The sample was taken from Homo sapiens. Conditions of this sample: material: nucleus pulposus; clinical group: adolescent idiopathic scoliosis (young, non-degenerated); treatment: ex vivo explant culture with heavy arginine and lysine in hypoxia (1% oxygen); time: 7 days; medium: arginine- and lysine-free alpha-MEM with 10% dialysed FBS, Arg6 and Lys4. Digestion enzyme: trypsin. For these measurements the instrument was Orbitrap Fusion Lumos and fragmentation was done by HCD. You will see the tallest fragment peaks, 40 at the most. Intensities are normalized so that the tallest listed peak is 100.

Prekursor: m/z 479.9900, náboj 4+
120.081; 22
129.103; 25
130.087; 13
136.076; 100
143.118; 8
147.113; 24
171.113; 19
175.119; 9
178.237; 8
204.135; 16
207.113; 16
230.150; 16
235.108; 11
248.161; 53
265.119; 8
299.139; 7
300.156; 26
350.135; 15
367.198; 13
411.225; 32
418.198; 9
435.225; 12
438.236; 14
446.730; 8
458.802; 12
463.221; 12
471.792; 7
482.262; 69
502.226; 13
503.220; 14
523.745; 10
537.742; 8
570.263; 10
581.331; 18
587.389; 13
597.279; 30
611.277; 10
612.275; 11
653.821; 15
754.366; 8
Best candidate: none found